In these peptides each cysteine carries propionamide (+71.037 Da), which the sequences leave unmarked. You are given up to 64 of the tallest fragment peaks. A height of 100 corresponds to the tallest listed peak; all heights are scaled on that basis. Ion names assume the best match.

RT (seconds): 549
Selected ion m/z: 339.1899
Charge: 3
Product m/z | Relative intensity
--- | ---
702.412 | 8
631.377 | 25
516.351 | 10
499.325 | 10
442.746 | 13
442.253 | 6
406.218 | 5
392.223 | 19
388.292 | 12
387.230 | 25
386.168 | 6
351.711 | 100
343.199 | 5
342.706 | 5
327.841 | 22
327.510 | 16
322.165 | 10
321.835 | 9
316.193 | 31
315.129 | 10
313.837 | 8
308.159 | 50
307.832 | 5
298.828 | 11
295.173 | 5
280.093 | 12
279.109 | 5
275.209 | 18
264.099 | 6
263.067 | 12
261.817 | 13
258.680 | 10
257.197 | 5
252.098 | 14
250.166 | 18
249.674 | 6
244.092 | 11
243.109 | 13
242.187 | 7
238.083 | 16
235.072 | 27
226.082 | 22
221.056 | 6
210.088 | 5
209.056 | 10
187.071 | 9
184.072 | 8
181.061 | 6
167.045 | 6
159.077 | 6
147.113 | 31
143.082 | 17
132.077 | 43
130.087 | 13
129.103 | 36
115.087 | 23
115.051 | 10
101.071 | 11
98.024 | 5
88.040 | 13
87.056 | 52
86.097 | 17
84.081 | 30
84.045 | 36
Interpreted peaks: 147.113: y1; 275.209: y2; 388.292: y3; 516.351: y4; 258.680: y4 2+; 631.377: y5; 316.193: y5 2+; 702.412: y6; 351.711: y6 2+; 387.230: y7 2+; 243.109: b2; 129.103: y1-H2O; 130.087: y1-NH3; 257.197: y2-H2O; 499.325: y4-NH3; 250.166: y4-NH3 2+; 342.706: y6-H2O 2+; 343.199: y6-NH3 2+; 442.253: y8-H2O 2+; 442.746: y8-NH3 2+; 226.082: b2-NH3; 87.056: a1; 115.087: AA-CO internal; 143.082: AA internal; 159.077: AD-CO internal; 187.071: AD internal; 242.187: IK internal; 244.092: DQ internal; 315.129: ADQ internal; 386.168: QAAD internal; 84.045: Q-NH3 immonium; 84.081: K-NH3 immonium; 86.097: L/I immonium; 88.040: D immonium; 101.071: Q immonium
Best match: NQAADQIKK
P(correct): 99%
Modifications: none | Elemental formula: C42H74N14O15 | Error: +2.0 ppm

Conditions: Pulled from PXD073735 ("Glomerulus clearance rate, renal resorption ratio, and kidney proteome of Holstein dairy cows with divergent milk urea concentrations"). In terms of species, the sample is from Bos taurus. The protease here was trypsin. The spectra were recorded on Q Exactive HF.